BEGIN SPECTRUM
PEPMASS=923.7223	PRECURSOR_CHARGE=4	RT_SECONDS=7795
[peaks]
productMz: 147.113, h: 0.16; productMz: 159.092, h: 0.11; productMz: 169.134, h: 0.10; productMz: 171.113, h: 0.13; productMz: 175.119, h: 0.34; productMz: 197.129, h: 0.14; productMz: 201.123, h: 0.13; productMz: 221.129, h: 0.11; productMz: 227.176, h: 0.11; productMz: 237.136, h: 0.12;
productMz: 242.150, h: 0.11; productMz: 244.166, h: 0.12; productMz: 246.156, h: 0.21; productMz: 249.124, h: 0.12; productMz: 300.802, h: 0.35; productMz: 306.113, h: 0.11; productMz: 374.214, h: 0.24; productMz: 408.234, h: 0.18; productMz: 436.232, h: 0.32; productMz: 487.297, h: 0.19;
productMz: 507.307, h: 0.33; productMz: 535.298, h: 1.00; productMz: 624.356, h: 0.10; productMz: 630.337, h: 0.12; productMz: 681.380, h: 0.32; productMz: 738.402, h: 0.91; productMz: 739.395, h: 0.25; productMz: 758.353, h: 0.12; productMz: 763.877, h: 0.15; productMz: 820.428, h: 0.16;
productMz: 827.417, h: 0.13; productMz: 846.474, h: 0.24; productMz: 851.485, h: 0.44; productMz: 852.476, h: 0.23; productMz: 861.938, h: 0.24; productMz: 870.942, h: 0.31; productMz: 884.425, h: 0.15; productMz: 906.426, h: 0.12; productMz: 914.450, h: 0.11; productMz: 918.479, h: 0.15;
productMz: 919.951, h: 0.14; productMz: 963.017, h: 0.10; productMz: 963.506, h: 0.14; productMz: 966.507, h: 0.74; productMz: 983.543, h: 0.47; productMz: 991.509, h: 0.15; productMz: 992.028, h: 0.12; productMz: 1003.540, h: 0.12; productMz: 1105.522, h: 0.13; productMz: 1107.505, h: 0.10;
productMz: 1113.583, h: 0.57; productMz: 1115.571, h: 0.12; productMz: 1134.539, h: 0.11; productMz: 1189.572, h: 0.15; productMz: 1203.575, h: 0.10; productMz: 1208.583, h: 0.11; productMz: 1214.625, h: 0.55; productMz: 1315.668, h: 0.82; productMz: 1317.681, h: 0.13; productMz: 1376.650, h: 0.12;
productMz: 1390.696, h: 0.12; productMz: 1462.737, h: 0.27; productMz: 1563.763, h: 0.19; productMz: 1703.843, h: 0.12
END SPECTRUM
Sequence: LGQHVPTLHPTSEELTIAGM[Oxidation]TFTTFDLGGHLQAR (0.99)
Modifications: oxidation on M20
Elemental formula: C163H255N45O51S
Calculated monoisotopic mass: 3690.8464 Da
Explained intensity: 74%
From protein: Small COPII coat GTPase SAR1B (Sar1b, Q5HZY2)
Position in protein: 50-83
Organism: Rattus norvegicus
Observed mass: 3690.860 Da
Fragment matches:
- int(VP-CO), 169.134
- b2, 171.113
- y1, 175.119
- int(VP), 197.129
- int(TF-CO), 221.129
- int(HV), 237.136
- int(LQ), 242.150
- y2, 246.156
- int(TF), 249.124
- int(GM[Oxidation]T), 306.113
- y3, 374.214
- a4, 408.234
- b4, 436.232
- y4, 487.297
- b5, 535.298
- y5, 624.356
- y6, 681.380
- y7, 738.402
- b14^2+, 763.877
- b15^2+, 820.428
- b8, 846.474
- y8, 851.485
- b16-H2O^2+, 861.938
- b16^2+, 870.942
- y16^2+, 884.425
- b17-H2O^2+, 918.479
- y17^2+, 919.951
- b18^2+, 963.017
- y9, 966.507
- b9, 983.543
- b19^2+, 991.509
- y10, 1113.583
- b21^2+, 1115.571
- y22-H2O^2+, 1203.575
- y11, 1214.625
- y12, 1315.668
- y13, 1462.737
- y14, 1563.763
- y16-CH4SO, 1703.843

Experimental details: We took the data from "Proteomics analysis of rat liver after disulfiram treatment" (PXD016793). Organism(s): Rattus norvegicus. Conditions of this sample: strain: Sprague-Dawley; material: liver; treatment: disulfiram; dose: 100 mg/kg body weight; medium: standard diet; time: 12 weeks. enzyme=trypsin. Setup: Q Exactive, HCD.